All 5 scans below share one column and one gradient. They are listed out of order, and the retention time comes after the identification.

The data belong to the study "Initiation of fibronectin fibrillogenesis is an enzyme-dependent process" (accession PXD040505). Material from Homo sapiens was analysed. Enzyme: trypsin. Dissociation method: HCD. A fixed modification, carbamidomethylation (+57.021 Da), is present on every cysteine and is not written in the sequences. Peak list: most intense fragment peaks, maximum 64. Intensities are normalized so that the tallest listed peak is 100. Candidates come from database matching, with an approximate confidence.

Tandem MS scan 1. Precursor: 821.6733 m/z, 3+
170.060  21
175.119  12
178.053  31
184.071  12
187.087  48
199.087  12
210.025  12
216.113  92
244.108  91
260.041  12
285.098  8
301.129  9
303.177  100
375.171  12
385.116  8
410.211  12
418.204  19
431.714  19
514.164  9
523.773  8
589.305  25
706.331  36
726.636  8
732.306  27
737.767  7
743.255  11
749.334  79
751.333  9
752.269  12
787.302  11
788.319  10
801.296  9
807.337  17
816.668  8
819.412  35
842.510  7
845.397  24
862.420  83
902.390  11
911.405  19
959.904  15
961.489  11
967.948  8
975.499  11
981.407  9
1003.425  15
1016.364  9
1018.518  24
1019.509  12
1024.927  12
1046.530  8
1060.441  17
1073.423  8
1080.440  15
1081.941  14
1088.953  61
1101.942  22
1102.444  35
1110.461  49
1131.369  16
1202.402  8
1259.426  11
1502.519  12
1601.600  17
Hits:
- GWGNSDCTHDEDAGVICK(carb)DQR - highly likely, 90%
Annotated peaks: 175.119 -> y1; 216.113 -> a2; 244.108 -> b2; 301.129 -> b3; 303.177 -> y2; 375.171 -> y5++; 418.204 -> y3; 431.714 -> y6++; 589.305 -> y4; 732.306 -> y5-NH3; 743.255 -> b14-NH3++; 749.334 -> y5; 801.296 -> b15++; 845.397 -> y6-NH3; 862.420 -> y6; 961.489 -> y7; 981.407 -> y16++; 1018.518 -> y8; 1024.927 -> y17++; 1073.423 -> y18-NH3++; 1081.941 -> y18++; 1101.942 -> y19-NH3++; 1102.444 -> y19-NH3++ isotope; 1110.461 -> y19++; 1259.426 -> b11; 1502.519 -> b14; 1601.600 -> b15
tR = 28.4 min

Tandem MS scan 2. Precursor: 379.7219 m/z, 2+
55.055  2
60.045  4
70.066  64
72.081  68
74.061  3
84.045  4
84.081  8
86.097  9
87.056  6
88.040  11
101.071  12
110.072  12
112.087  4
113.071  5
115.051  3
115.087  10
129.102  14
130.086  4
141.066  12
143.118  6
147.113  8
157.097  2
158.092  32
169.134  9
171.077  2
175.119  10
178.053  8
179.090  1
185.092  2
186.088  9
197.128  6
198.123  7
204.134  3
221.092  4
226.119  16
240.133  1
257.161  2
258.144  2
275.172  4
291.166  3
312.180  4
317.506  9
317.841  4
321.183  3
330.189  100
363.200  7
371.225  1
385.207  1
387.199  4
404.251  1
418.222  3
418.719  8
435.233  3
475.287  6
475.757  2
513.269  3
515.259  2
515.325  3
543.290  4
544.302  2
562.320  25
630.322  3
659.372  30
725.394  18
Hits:
- VPSTVQK - almost certain, 99%
Annotated peaks: 60.045 -> immonium S; 70.066 -> immonium P; 72.081 -> immonium V; 74.061 -> immonium T; 84.045 -> immonium Q-NH3; 84.081 -> immonium K-NH3; 101.071 -> immonium Q; 129.102 -> y1-H2O; 130.086 -> y1-NH3; 147.113 -> y1; 157.097 -> int. PS-CO; 169.134 -> a2; 185.092 -> int. PS; 197.128 -> b2; 257.161 -> y2-H2O; 258.144 -> y2-NH3; 275.172 -> y2; 321.183 -> y6-H2O++; 330.189 -> y6++; 385.207 -> b4; 475.287 -> y4; 513.269 -> int. PSTVQ; 562.320 -> y5; 659.372 -> y6
tR = 15.7 min

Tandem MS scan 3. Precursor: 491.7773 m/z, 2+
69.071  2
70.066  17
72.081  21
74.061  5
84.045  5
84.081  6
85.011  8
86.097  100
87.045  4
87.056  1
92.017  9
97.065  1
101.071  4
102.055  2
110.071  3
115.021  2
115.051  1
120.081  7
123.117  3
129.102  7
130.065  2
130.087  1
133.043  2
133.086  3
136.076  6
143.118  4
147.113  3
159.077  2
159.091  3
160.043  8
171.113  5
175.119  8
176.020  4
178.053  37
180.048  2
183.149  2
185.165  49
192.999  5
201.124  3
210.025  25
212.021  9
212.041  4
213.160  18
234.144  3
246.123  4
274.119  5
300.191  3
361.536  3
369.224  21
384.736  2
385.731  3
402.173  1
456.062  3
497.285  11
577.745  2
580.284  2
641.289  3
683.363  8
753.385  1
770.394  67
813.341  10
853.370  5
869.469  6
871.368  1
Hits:
- LVSWQPPR - almost certain, 99%
Annotated peaks: 70.066 -> immonium P; 72.081 -> immonium V; 84.045 -> immonium Q-NH3; 86.097 -> immonium L/I; 101.071 -> immonium Q; 159.091 -> immonium W; 175.119 -> y1; 185.165 -> a2; 213.160 -> b2; 246.123 -> int. SW-CO; 274.119 -> int. SW; 300.191 -> b3; 369.224 -> y3; 497.285 -> y4; 683.363 -> y5; 770.394 -> y6; 869.469 -> y7
tR = 32.3 min

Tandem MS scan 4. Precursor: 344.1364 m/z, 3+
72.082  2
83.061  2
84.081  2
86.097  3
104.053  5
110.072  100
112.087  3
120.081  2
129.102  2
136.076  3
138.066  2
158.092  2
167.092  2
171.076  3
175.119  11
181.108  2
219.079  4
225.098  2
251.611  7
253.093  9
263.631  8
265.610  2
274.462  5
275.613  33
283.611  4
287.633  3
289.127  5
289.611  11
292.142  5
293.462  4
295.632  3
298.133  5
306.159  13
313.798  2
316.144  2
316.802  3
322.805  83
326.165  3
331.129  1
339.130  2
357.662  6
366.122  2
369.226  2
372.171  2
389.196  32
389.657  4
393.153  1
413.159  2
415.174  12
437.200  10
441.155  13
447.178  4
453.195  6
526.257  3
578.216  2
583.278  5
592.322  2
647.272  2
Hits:
- HDMGHM(ox)MR - highly likely, 95%
Annotated peaks: 104.053 -> immonium M; 110.072 -> immonium H; 112.087 -> immonium R-NH3; 158.092 -> y1-NH3; 175.119 -> y1; 225.098 -> a2; 253.093 -> b2; 263.631 -> y4-CH4SO++; 289.611 -> b5++; 295.632 -> y4++; 306.159 -> y2; 322.805 -> precursor-CH4SO+++; 357.662 -> y6-CH4SO++; 366.122 -> b3-H2O; 389.196 -> y3-CH4SO; 389.657 -> y6++; 413.159 -> a4; 415.174 -> y7-CH4SO++; 441.155 -> b4; 447.178 -> y7++; 453.195 -> y3; 526.257 -> y4-CH4SO; 578.216 -> b5; 583.278 -> y5-CH4SO; 647.272 -> y5
tR = 13.5 min

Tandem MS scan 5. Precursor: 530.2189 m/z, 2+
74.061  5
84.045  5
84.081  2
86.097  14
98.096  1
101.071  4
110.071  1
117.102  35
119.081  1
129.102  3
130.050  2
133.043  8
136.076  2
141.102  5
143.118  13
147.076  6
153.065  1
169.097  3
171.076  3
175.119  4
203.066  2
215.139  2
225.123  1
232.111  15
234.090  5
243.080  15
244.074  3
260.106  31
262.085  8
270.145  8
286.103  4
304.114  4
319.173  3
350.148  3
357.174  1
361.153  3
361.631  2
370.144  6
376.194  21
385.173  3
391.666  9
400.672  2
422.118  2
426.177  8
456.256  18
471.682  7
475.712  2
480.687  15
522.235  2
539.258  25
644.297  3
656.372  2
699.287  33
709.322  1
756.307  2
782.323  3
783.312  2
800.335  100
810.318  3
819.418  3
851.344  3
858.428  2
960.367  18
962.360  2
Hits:
- VCTCYGGSR - almost certain, 99%
Annotated peaks: 74.061 -> immonium T; 133.043 -> immonium C(cam); 136.076 -> immonium Y; 175.119 -> y1; 232.111 -> a2; 234.090 -> int. CT-CO; 244.074 -> int. CT-H2O; 260.106 -> b2; 262.085 -> int. CT; 319.173 -> y3; 350.148 -> y6++; 361.153 -> b3; 376.194 -> y4; 391.666 -> y7-H2O++; 400.672 -> y7++; 422.118 -> int. CTC; 471.682 -> y8-H2O++; 480.687 -> y8++; 522.235 -> y5-NH3; 539.258 -> y5; 699.287 -> y6; 782.323 -> y7-H2O; 783.312 -> y7-NH3; 800.335 -> y7; 960.367 -> y8
tR = 19.5 min